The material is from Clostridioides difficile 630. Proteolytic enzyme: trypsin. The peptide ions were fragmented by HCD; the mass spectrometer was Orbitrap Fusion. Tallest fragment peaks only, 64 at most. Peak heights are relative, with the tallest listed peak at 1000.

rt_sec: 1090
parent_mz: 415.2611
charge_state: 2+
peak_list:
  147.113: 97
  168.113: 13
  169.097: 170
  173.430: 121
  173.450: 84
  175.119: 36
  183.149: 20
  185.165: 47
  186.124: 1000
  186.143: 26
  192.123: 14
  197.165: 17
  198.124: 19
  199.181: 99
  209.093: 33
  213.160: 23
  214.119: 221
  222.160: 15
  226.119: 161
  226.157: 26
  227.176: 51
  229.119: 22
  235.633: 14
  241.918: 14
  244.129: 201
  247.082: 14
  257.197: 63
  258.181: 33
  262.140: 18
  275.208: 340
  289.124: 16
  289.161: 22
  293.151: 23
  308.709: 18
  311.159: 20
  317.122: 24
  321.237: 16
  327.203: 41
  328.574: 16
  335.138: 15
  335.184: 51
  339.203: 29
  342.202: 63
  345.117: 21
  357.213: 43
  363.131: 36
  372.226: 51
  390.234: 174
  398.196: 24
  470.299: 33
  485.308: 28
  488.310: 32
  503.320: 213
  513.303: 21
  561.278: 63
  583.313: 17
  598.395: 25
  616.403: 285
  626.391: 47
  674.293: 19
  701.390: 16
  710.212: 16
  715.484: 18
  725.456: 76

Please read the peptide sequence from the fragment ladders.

A precursor at m/z 415.2611 with charge 2+ means a neutral mass of 828.508 Da.

y ions in order from the C-terminus, measured from water plus a proton (19.018):
y1 147.113: +128.095 = K
y2 275.208: +128.095 = K
y3 390.234: +115.026 = D
y4 503.320: +113.086 = L/I
y5 616.403: +113.083 = L/I
Intact peptide (MH+) less the final y ion: 213.11 = tentatively G + R, or N + V, order unknown

The b ions, taken from the N-terminus, build up from a proton (1.007):
b2 214.119: +213.112 = tentatively G + R, or N + V, order unknown
b3 327.203: +113.084 = L/I

Combined: [213.112]LLDKK. These steps give only the mass of each gap. Read L as L or I.

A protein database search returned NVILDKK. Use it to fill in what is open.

213.112: NV, 213.111 by calculation
Total: 828.507 Da calculated, 828.508 Da from the precursor.

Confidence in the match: 98%
Peak labels: {"y(1)": 147.113, "y(2)": 275.208, "y(3)": 390.234, "y(4)": 503.320, "y(5)": 616.403, "y(5)++": 308.709, "b(2)": 214.119, "b(3)": 327.203, "y(2)-H2O": 257.197, "y(2)-NH3": 258.181, "y(3)-H2O": 372.226, "y(4)-H2O": 485.308, "y(5)-H2O": 598.395, "a(2)": 186.124, "int(VI-CO)": 185.165, "int(IL-CO)": 199.181, "int(VI)": 213.160, "int(IL)": 227.176, "int(LD)": 229.119, "int(DK)": 244.129, "int(ILD)": 342.202, "int(LDK)": 357.213, "int(ILDK)": 470.299}